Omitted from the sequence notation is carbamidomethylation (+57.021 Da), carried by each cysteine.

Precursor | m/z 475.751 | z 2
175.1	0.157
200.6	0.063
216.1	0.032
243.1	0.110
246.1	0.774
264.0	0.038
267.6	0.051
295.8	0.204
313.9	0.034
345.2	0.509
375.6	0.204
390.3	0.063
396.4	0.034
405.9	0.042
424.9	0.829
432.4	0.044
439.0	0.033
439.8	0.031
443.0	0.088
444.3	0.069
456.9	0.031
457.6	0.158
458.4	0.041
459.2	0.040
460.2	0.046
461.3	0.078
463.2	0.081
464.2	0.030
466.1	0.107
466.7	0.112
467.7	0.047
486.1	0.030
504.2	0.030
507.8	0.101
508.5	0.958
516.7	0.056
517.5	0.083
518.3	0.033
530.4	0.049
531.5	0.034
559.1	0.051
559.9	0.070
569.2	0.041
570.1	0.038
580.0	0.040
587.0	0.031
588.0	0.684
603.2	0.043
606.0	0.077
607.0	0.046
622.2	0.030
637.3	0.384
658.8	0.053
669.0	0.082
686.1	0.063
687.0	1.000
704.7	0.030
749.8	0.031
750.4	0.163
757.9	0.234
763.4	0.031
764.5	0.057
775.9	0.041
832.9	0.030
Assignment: EALEYVAR (prob. 99%)
Theoretical neutral mass: 949.4869 Da
Share of listed intensity explained: 38%
Cleavages seen: 6 of 7
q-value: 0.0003
Taxon: Akkermansia muciniphila
Measured neutral mass: 949.487 Da
Labelled peaks: 175.1 y1 | 246.1 y2 | 345.2 y3 | 508.5 y4 | 637.3 y5 | 750.4 y6 | 375.6 y6++ | 443.0 b4 | 466.7 parent-H2O++

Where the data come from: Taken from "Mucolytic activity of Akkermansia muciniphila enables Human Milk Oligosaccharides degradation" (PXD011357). Sample: Akkermansia muciniphila ATCC BAA-835. The sample: strain: Muc T (ATCC BAA-835); material: cells; genotype: wild type; medium: basal medium with 0.5% purified mucin; time: 15 h. Digestion was done with trypsin. Note that the data were acquired on LTQ Orbitrap with CID fragmentation. Expect fragment mass errors of up to 0.5 m/z.